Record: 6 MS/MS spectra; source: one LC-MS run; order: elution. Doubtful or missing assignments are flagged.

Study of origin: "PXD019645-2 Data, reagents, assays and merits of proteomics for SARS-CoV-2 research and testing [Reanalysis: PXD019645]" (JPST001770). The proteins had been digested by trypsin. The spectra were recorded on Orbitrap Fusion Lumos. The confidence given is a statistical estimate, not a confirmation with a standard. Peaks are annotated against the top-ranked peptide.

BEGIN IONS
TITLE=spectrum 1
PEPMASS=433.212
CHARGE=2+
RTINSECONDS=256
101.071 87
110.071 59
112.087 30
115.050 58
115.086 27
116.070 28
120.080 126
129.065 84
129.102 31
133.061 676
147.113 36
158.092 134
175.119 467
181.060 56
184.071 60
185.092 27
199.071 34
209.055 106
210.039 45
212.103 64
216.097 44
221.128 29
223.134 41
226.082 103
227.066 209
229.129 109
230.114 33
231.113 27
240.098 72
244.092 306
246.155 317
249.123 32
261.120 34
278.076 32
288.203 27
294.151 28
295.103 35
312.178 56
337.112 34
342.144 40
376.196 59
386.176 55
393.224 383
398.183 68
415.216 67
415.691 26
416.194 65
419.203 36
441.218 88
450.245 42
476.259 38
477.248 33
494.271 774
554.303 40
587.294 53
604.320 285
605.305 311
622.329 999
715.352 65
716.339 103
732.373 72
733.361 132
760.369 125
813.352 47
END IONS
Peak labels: nothing assigned
Proposed peptide: none found
Measured neutral mass: 864.409 Da

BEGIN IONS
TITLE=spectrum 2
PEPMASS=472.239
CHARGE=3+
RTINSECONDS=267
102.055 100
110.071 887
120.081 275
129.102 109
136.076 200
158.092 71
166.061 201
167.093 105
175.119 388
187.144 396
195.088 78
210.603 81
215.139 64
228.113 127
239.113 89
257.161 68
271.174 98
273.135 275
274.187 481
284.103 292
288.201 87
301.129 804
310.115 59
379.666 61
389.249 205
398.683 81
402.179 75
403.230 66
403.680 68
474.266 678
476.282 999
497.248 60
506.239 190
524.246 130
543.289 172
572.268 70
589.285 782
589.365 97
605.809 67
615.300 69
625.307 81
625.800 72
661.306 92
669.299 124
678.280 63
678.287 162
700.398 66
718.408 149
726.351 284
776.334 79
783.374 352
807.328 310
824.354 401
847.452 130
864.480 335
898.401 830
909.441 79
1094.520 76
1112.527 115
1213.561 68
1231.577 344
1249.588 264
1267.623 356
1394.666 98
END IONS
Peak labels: nothing assigned
Proposed peptide: no confident match
Measured neutral mass: 1413.695 Da

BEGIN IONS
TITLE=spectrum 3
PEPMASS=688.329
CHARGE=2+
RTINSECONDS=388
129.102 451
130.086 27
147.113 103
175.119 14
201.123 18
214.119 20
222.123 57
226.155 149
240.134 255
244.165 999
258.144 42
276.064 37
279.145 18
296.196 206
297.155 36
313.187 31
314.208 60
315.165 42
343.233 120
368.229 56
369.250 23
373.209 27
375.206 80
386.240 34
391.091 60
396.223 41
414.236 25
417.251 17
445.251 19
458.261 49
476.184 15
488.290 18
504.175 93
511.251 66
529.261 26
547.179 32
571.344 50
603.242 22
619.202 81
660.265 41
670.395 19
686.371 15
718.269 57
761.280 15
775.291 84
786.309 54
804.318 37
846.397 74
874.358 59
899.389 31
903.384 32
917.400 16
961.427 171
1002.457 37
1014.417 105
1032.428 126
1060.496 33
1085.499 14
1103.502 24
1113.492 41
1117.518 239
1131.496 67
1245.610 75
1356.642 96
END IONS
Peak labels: nothing assigned
Proposed peptide: none found
Measured neutral mass: 1374.643 Da

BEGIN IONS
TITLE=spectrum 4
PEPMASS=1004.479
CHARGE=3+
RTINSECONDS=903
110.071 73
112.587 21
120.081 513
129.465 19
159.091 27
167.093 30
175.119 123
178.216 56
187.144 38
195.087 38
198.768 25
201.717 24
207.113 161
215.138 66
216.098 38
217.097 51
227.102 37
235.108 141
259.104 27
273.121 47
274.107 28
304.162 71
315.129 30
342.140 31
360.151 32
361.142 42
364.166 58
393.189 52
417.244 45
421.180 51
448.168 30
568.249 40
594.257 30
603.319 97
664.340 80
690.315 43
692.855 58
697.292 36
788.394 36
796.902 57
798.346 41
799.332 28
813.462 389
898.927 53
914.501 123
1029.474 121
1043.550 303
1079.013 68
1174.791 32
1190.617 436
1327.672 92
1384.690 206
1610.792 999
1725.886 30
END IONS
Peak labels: nothing assigned
Proposed peptide: not identified
Measured neutral mass: 3010.415 Da

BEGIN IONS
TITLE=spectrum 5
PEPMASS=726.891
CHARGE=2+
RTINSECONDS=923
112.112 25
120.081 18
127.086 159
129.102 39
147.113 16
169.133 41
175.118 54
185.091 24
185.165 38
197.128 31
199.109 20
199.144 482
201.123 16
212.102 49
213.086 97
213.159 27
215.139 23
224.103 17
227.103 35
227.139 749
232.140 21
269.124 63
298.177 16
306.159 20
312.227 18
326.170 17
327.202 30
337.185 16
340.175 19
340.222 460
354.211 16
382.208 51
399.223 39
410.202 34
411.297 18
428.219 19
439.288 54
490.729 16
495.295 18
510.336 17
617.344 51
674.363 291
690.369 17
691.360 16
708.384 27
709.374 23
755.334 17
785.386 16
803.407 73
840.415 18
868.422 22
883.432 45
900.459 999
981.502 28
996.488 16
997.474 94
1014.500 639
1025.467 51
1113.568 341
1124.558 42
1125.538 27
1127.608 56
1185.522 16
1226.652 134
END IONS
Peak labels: nothing assigned
Proposed peptide: none found
Measured neutral mass: 1451.767 Da

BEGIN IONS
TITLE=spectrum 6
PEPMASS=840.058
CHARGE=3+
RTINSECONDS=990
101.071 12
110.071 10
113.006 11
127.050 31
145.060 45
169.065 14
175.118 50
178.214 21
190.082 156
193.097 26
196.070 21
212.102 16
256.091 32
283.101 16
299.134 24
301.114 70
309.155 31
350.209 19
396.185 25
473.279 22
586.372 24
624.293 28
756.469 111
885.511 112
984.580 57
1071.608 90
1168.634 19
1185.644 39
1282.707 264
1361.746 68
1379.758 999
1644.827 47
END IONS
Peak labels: nothing assigned
Proposed peptide: unknown
Measured neutral mass: 2517.152 Da